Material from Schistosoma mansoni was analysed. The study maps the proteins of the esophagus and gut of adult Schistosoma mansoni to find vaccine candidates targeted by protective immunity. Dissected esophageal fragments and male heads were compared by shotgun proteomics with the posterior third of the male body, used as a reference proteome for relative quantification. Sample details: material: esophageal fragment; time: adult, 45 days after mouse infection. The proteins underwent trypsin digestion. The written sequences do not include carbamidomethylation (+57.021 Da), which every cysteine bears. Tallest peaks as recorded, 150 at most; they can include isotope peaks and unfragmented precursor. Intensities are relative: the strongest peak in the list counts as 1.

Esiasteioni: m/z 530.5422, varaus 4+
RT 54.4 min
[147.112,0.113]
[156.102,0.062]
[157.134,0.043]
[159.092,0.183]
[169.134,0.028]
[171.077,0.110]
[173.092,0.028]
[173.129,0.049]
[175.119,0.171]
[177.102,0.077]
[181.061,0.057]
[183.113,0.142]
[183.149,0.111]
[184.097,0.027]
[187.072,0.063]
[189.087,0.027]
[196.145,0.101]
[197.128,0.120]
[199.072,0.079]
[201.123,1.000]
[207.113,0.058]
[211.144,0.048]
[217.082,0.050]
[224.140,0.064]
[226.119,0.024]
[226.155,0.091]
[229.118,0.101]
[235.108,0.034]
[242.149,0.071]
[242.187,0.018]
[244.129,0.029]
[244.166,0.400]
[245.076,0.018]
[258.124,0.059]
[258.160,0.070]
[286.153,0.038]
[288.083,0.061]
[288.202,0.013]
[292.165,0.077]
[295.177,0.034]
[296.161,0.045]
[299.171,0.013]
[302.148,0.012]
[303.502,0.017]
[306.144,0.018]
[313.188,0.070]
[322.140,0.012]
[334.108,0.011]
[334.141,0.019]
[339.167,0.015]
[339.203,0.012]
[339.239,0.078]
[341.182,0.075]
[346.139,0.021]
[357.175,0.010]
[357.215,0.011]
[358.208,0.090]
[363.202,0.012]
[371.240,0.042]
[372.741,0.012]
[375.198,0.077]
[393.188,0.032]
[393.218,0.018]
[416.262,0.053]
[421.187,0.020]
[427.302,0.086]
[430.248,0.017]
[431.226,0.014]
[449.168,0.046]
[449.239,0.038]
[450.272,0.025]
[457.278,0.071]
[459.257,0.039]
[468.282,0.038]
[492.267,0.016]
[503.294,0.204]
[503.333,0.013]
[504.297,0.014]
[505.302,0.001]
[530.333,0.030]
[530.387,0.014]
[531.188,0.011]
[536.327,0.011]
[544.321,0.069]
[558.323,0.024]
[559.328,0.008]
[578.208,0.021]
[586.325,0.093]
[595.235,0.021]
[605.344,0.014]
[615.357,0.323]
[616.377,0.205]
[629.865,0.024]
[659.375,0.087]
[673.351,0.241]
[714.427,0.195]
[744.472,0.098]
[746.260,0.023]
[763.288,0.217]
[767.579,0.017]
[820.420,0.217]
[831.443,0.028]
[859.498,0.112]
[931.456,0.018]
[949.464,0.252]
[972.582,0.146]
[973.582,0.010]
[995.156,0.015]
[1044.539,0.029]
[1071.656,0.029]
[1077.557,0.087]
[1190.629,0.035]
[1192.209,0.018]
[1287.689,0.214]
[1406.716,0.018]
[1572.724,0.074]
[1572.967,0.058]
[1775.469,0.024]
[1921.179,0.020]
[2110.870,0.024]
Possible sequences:
1. DLQLAYKPLKEFSEVNPK	confident, 99%
Calculated monoisotopic mass: 2118.1361 Da
Precursor mass error: +1.7 ppm
Share of listed intensity explained: 39%
Cleavages seen: 13 of 17
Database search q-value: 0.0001
Order not fixed by the main ion series: D1-L2, L4-K7
Explained peaks:
147.11,y1
201.12,a2
226.16,y2-H2O
229.12,b2
244.17,y2
313.19,internal QLA
339.17,b3-H2O
339.24,internal KPL
341.18,y3-NH3
357.18,b3
358.21,y3
363.20,internal AYK
457.28,y4
468.28,internal PLKE
586.33,y5
673.35,y6
820.42,y7
931.46,y8-H2O
949.46,y8
1077.56,y9
1190.63,y10
1287.69,y11